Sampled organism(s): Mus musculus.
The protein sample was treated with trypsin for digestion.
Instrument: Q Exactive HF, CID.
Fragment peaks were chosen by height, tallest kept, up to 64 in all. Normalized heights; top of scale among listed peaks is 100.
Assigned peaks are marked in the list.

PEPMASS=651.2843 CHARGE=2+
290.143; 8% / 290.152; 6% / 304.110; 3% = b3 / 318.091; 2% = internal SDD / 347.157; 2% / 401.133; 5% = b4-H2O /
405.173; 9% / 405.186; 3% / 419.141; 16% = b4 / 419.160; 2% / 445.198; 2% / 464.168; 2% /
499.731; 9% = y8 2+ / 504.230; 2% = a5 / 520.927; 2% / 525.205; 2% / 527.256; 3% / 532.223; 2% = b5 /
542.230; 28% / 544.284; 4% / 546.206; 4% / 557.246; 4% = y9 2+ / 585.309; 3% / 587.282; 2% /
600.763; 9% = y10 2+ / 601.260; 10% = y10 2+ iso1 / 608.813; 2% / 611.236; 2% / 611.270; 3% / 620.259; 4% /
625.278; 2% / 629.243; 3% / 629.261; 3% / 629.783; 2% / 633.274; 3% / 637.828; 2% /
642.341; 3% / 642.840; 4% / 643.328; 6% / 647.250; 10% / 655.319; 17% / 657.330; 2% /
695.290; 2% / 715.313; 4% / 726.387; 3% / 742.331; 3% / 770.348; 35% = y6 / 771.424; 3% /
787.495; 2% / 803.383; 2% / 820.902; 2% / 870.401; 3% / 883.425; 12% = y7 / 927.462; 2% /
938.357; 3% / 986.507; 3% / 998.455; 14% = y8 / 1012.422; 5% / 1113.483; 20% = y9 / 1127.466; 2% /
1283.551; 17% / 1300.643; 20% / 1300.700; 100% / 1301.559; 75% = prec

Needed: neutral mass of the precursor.
Using (m/z − 1.00728) × 2, the mass is 1300.554 Da.

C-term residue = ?
Lysine (K)

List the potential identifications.
1. TSDDLEHENNK	high